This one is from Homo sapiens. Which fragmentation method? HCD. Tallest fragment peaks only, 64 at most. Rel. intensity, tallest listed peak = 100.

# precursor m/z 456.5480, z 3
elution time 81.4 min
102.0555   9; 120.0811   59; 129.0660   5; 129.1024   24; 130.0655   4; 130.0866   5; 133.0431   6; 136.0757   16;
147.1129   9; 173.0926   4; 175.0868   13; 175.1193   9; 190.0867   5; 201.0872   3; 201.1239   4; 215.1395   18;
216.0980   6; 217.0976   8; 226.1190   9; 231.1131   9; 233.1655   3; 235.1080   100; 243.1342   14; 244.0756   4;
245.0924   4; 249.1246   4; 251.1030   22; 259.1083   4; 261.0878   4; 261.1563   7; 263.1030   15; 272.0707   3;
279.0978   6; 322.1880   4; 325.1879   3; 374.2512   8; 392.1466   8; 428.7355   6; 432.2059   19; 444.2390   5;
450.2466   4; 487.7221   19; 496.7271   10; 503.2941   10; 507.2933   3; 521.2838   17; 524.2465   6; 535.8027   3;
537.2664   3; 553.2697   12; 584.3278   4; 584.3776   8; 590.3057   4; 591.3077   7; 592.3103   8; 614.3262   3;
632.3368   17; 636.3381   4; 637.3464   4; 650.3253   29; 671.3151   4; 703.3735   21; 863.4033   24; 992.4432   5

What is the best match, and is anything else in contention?
DFLEC[+57.0215]AEEARK
Confidence: very high
Alternative assignments: none

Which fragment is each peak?
235.1080 → a2
120.0811 → F immonium
863.4033 → y7
129.1024 → y1-H2O
703.3735 → y6
432.2059 → y7++
487.7221 → y8-H2O++
215.1395 → internal-LE-CO
632.3368 → y5
263.1030 → b2
243.1342 → internal-LE
553.2697 → y9++
496.7271 → y8++
503.2941 → y4
147.1129 → y1
102.0555 → E immonium
374.2512 → y3
133.0431 → C(cam) immonium
130.0866 → y1-NH3
992.4432 → y8
245.0924 → b2-H2O
173.0926 → internal-AE-CO
201.0872 → internal-AE
614.3262 → y5-H2O

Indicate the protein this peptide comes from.
Plasminogen activator inhibitor 2 (SERPINB2, P05120), residues 157 to 167.

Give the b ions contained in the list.
b2.

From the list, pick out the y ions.
y1, y3, y4, y5, y6, y7, y8 and y9.